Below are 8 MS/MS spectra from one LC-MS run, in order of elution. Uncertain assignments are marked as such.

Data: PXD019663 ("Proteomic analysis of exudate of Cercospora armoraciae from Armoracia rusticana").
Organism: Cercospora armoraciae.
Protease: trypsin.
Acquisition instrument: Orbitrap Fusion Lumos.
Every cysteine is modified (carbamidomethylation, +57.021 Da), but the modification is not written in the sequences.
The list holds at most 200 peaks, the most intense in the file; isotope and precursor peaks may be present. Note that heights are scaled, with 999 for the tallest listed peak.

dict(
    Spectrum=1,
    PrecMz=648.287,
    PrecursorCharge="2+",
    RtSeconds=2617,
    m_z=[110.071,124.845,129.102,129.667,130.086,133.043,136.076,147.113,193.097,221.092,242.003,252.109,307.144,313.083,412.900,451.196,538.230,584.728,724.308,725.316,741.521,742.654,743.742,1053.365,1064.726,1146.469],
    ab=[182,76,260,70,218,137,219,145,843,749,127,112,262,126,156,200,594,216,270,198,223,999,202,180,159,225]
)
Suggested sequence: GYVNHWSGSCK at M+1
Conf.: 0.99
PTMs: only the fixed ones; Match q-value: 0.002
Annotated peaks:
immonium H: 110.071
y1-H2O: 129.102
y1-NH3: 130.086
immonium C(cam): 133.043
immonium Y: 136.076
y1: 147.113
a2: 193.097
b2: 221.092
internal NH: 252.109
y2: 307.144
y4: 451.196
y5: 538.230
y6: 724.308
y6 iso1: 725.316

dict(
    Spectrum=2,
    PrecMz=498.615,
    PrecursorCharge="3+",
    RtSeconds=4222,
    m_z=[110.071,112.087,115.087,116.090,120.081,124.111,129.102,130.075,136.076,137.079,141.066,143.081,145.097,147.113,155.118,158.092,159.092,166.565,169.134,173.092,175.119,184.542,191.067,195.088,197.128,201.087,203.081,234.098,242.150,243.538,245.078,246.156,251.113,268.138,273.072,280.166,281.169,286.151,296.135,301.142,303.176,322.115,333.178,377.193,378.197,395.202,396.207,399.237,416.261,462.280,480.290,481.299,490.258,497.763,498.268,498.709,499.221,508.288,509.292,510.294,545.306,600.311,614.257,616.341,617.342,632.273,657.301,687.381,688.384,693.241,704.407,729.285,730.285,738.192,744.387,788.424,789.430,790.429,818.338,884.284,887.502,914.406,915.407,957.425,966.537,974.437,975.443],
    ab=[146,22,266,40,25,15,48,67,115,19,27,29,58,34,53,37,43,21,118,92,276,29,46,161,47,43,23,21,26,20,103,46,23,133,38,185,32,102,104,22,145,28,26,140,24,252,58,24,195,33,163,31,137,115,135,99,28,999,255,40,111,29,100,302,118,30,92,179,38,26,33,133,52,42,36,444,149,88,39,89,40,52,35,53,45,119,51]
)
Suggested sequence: HGTVIPVTAAELQR at M+2
Conf.: 0.99
PTMs: none; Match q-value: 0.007
Annotated peaks:
immonium H: 110.071
immonium R-NH3: 112.087
internal AA-CO: 115.087
internal AA-CO iso1: 116.090
internal AA: 143.081
internal TA-CO: 145.097
y1-NH3: 158.092
internal PV-CO: 169.134
internal TA: 173.092
y1: 175.119
b2: 195.088
internal PV: 197.128
internal AE: 201.087
internal LQ: 242.150
a3: 268.138
y2-NH3: 286.151
b3: 296.135
y2: 303.176
b4-H2O: 377.193
b4-H2O iso1: 378.197
b4: 395.202
b4 iso1: 396.207
y3-NH3: 399.237
y3: 416.261
a5: 480.290
a5 iso1: 481.299
b5: 508.288
b5 iso1: 509.292
b5 iso2: 510.294
y4: 545.306
y5: 616.341
y5 iso1: 617.342
y6: 687.381
y6 iso1: 688.384
b7: 704.407
y7: 788.424
y7 iso1: 789.430
y7 iso2: 790.429
y8: 887.502
y9-H2O: 966.537

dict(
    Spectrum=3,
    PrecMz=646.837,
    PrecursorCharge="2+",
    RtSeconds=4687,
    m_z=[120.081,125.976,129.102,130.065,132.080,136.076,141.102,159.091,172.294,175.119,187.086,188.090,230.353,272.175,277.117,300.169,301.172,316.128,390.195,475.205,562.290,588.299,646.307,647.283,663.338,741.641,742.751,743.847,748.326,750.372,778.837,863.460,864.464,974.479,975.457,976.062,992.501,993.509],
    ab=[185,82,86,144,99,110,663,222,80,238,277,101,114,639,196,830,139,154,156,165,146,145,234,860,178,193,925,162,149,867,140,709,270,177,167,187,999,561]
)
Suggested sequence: LWELSTGQTTR at M+1
Conf.: 0.99
PTMs: none; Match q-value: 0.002
Annotated peaks:
immonium W: 159.091
y1: 175.119
a2: 272.175
b2: 300.169
b2 iso1: 301.172
internal WE: 316.128
y5: 562.290
y6: 663.338
y7: 750.372
y8: 863.460
y8 iso1: 864.464
y9-H2O: 974.479
y9-NH3: 975.457
y9: 992.501
y9 iso1: 993.509

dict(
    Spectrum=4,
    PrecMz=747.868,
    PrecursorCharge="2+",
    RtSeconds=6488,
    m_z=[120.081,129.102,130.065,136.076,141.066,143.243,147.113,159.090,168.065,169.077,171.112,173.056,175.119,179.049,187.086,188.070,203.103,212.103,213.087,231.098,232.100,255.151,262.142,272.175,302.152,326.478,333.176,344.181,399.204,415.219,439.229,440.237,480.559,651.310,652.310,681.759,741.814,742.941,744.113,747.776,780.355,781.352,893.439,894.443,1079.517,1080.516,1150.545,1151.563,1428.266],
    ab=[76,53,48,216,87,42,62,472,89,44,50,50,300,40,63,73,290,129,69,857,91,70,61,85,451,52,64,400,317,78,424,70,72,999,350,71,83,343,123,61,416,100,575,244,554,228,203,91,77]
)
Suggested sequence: TELAWIEPDTYR at M+1
Conf.: 0.55
Next best: TELAWLEPDTYR at M+1 (0.45)
These differ only by I and L, which have the same mass.
Annotated peaks (top candidate):
immonium Y: 136.076
immonium W: 159.090
y1: 175.119
a2: 203.103
b2-H2O: 213.087
b2: 231.098
b2 iso1: 232.100
b3: 344.181
b4: 415.219
y3: 439.229
y5: 651.310
y5 iso1: 652.310
y6: 780.355
y6 iso1: 781.352
y7: 893.439
y7 iso1: 894.443
y8: 1079.517
y8 iso1: 1080.516
y9: 1150.545

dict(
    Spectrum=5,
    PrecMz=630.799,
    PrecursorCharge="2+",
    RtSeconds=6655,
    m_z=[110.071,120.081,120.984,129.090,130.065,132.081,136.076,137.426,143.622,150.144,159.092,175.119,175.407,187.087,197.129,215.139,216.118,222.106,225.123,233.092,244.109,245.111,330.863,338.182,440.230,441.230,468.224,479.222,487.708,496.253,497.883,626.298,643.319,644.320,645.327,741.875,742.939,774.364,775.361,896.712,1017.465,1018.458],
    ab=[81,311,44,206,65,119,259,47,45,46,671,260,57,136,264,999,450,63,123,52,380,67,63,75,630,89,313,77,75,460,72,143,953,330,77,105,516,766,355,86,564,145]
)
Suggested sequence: EIGWMFGTYR at M+1
Conf.: 0.99
PTMs: none; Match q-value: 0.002
Annotated peaks:
immonium F: 120.081
immonium Y: 136.076
immonium W: 159.092
y1: 175.119
a2: 215.139
b2-H2O: 225.123
internal GW: 244.109
internal GW iso1: 245.111
y2: 338.182
b4-H2O: 468.224
y4-NH3: 479.222
y4: 496.253
y5-NH3: 626.298
y5: 643.319
y5 iso1: 644.320
y5 iso2: 645.327
y6: 774.364
y6 iso1: 775.361
y8: 1017.465

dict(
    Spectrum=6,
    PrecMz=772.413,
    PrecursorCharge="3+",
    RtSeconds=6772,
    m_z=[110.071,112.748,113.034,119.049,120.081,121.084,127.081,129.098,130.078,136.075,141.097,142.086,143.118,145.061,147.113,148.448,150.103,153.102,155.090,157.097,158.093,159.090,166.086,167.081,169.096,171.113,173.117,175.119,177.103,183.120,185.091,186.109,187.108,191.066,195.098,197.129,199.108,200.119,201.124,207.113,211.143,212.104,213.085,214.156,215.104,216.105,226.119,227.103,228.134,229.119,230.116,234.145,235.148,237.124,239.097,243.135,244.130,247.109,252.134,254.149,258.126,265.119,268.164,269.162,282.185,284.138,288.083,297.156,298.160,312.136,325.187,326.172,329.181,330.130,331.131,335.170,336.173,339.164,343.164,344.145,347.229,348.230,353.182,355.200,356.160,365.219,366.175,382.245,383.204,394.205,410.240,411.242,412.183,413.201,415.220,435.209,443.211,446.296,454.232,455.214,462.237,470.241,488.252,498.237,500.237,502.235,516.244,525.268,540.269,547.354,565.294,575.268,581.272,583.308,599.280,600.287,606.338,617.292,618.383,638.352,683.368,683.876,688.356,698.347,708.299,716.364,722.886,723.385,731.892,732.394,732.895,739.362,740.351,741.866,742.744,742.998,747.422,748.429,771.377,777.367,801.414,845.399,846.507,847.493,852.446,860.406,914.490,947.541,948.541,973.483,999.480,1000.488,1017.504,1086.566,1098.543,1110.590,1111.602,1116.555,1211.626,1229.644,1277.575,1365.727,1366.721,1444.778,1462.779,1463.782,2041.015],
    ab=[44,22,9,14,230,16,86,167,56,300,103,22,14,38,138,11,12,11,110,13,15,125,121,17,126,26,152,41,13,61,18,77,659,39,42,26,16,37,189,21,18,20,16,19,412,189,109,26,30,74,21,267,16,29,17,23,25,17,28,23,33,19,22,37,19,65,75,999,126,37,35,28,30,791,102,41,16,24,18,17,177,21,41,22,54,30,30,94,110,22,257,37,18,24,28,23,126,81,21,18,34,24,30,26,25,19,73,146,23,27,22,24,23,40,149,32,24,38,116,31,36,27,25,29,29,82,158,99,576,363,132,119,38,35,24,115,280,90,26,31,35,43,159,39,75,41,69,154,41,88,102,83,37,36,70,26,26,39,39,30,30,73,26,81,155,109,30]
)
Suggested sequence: DVDLPAQIPPGTYTVEATVLSK at M+1
Conf.: 0.98
PTMs: none; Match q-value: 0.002
Annotated peaks:
immonium Y: 136.075
y1: 147.113
internal PA: 169.096
a2: 187.108
internal TV: 201.124
internal LP: 211.143
b2: 215.104
internal DL: 229.119
y2: 234.145
y2 iso1: 235.148
internal TY-CO: 237.124
internal TY-H2O: 247.109
internal PPG: 252.134
internal TY: 265.119
internal PAQ: 297.156
internal PAQ iso1: 298.160
internal DLP: 326.172
b3: 330.130
b3 iso1: 331.131
y3: 347.229
y3 iso1: 348.230
internal PPGT: 353.182
internal IPPG: 365.219
internal LPAQ: 410.240
internal LPAQ iso1: 411.242
a4: 415.220
b4: 443.211
y4: 446.296
internal PPGTY: 516.244
b5: 540.269
internal PPGTYT: 617.292
y6: 618.383
y13(2+): 683.368
y14-H2O(2+): 722.886
y14-H2O(2+) iso1: 723.385
y14(2+): 731.892
y14(2+) iso1: 732.394
y14(2+) iso2: 732.895
b7: 739.362
y7: 747.422
y7 iso1: 748.429
b8: 852.446
y9: 947.541
y9 iso1: 948.541
y13: 1365.727
y13 iso1: 1366.721
y14-H2O: 1444.778
y14: 1462.779
y14 iso1: 1463.782

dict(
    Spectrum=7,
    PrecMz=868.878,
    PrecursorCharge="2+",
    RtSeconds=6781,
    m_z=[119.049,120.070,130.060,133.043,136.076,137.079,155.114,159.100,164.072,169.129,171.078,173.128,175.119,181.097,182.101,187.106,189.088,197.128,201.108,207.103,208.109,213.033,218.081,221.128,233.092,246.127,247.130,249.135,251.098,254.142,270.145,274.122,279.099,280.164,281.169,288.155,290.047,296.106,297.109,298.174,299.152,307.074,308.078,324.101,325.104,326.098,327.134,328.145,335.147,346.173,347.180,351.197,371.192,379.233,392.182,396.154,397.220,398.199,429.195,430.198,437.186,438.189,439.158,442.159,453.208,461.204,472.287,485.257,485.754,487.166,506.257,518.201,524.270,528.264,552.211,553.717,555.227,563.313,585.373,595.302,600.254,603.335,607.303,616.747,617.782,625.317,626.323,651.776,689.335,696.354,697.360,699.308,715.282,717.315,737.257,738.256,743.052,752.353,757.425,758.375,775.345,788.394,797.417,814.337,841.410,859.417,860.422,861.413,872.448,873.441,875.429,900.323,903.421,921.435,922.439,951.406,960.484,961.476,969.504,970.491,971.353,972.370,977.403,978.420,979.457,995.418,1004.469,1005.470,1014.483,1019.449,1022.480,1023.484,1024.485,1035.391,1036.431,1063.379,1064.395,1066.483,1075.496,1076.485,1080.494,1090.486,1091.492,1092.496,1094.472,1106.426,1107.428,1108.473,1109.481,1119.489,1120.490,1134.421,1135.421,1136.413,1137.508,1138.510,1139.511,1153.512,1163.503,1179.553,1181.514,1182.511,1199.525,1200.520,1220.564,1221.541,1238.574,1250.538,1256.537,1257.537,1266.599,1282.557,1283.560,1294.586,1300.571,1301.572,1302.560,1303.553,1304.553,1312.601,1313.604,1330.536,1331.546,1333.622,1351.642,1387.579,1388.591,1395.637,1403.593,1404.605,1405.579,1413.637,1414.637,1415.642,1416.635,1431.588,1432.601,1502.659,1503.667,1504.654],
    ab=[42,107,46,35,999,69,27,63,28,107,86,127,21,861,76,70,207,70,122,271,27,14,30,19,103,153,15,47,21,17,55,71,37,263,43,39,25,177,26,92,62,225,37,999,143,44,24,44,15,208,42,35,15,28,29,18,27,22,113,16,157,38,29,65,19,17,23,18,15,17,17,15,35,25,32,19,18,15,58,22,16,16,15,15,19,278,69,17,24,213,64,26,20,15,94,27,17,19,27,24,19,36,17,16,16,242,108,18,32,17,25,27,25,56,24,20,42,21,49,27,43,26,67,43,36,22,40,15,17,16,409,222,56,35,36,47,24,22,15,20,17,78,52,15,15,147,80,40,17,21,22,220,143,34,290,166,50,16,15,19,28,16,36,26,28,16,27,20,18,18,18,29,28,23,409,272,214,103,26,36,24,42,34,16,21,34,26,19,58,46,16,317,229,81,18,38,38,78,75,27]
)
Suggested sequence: YCLYDYYTPVTVSA and a sodium ion in place of a proton (+21.982 Da), position not fixed by the fragments
Conf.: 0.40
Next best: something else (0.60)
Annotated peaks:
immonium C(cam): 133.043
immonium Y: 136.076
immonium Y iso1: 137.079
internal TVS-H2O: 270.145
internal TPV-H2O: 280.164
internal TPV-H2O iso1: 281.169
internal TVS: 288.155
a2: 296.106
a2 iso1: 297.109
internal TPV: 298.174
b2: 324.101
b2 iso1: 325.104
b3: 437.186
b3 iso1: 438.189
b4: 600.254
b5: 737.257
b5 iso1: 738.256
b6: 900.323
a7: 1035.391
b7: 1063.379
y10-H2O: 1119.489
y10-H2O iso1: 1120.490
y10: 1137.508
y10 iso1: 1138.510
y10 iso2: 1139.511
y11-H2O: 1282.557
y11-H2O iso1: 1283.560
y11: 1300.571
y11 iso1: 1301.572
y12-H2O: 1395.637

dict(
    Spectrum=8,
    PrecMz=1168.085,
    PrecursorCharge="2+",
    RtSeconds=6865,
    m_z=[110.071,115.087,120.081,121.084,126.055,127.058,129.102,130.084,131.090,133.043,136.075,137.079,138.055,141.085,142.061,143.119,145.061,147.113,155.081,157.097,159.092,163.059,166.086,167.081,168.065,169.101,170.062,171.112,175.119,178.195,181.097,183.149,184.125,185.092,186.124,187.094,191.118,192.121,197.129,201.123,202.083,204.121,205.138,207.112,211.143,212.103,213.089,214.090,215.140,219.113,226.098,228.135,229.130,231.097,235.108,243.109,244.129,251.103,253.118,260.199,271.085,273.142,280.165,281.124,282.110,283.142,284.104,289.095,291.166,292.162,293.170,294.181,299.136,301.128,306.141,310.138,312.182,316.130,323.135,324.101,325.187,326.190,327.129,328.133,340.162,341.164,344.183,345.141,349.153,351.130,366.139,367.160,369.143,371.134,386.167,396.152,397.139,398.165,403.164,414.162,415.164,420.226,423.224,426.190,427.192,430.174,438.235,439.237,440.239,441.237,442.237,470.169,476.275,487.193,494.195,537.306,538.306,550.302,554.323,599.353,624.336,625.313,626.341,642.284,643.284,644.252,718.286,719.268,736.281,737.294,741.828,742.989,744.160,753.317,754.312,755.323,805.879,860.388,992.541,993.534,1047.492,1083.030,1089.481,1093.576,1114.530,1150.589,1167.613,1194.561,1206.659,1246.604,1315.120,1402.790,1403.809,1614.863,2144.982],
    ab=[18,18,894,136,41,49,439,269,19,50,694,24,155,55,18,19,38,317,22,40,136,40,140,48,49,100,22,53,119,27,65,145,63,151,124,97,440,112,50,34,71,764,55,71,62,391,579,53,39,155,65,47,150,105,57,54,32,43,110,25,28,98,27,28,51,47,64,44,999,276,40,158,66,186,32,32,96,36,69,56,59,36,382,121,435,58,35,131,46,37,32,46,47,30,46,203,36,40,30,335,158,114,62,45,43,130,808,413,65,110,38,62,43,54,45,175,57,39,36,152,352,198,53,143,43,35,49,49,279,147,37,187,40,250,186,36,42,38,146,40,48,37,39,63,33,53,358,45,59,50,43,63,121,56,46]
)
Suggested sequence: NWEGFSPDPVLTGQLFAESIK
Conf.: 0.90
PTMs: none
Annotated peaks:
immonium F: 120.081
immonium F iso1: 121.084
y1-H2O: 129.102
y1-NH3: 130.084
y1: 147.113
immonium W: 159.092
y2: 260.199
b2-NH3: 284.104
b2: 301.128
b3: 430.174
b4-NH3: 470.169
y4: 476.275
b4: 487.193
y9: 992.541
y10: 1093.576
y11: 1206.659
y13: 1402.790
y15: 1614.863